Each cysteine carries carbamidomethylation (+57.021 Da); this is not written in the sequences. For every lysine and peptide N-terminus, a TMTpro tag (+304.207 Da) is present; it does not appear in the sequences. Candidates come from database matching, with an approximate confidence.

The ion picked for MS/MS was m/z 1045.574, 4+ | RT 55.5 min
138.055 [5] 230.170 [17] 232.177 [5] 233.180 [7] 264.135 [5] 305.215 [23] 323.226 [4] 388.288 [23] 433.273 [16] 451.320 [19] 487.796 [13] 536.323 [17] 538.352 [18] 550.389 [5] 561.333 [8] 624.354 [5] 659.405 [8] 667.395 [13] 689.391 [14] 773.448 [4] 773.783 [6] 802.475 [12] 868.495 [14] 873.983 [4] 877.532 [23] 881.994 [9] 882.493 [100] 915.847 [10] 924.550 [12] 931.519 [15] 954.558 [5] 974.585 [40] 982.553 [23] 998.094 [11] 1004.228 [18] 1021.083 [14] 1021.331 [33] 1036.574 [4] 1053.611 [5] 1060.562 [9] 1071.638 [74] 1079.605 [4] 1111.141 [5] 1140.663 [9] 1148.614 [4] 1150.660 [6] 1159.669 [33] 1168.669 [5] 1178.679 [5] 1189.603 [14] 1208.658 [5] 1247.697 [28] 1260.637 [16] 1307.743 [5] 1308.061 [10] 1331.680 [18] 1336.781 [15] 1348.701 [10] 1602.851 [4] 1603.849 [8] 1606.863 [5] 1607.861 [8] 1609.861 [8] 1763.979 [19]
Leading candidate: QQQLEEEAAKPPEPEKPVS(+79.97)PPPIESK (0.99)
PTMs: phosphorylation on S19
Elemental formula: C159[13C]28H305N36[15N]8O59P
Calculated mass: 4178.2658 Da
Peak assignments:
138.055 [5](?) 230.170 [17](?) 232.177 [5](?) 233.180 [7](?) 264.135 [5](?) 305.215 [23](intact tag) 323.226 [4](?) 388.288 [23](?) 433.273 [16](b1) 451.320 [19](y1) 487.796 [13](y6^2+) 536.323 [17](y7^2+) 538.352 [18](y2) 550.389 [5](?) 561.333 [8](b2) 624.354 [5](?) 659.405 [8](internal-PEK) 667.395 [13](y3) 689.391 [14](b3) 773.448 [4](?) 773.783 [6](?) 802.475 [12](b4) 868.495 [14](?) 873.983 [4](b10-NH3^2+) 877.532 [23](y5) 881.994 [9](?) 882.493 [100](b10^2+) 915.847 [10](b16^3+) 924.550 [12](?) 931.519 [15](b5) 954.558 [5](?) 974.585 [40](y6) 982.553 [23](internal-PPEPEK) 998.094 [11](y13-H3PO4^2+) 1004.228 [18](?) 1021.083 [14](parent-H3PO4^4+) 1021.331 [33](parent-H3PO4^4+ iso1) 1036.574 [4](?) 1053.611 [5](?) 1060.562 [9](b6) 1071.638 [74](y7) 1079.605 [4](?) 1111.141 [5](y15-H3PO4^2+) 1140.663 [9](y8-H3PO4) 1148.614 [4](?) 1150.660 [6](?) 1159.669 [33](y16-H3PO4^2+) 1168.669 [5](?) 1178.679 [5](?) 1189.603 [14](b7) 1208.658 [5](y16^2+) 1247.697 [28](?) 1260.637 [16](b8) 1307.743 [5](?) 1308.061 [10](?) 1331.680 [18](b9) 1336.781 [15](y10-H3PO4) 1348.701 [10](?) 1602.851 [4](?) 1603.849 [8](?) 1606.863 [5](?) 1607.861 [8](?) 1609.861 [8](?) 1763.979 [19](b10)

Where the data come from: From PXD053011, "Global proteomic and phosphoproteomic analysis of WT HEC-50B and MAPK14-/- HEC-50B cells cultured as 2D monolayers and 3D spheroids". Species of origin: Homo sapiens. Experimental condition: strain: HEC-50B; material: cells; time: 12 days culture; extract: phosphopeptides (Fe-NTA enrichment); mixed conditions: wild type and MAPK14 knockout, 2D monolayer and 3D spheroid; fraction: 4. The digest was prepared with trypsin. Fragment spectra were generated by HCD and measured on Orbitrap Exploris 480.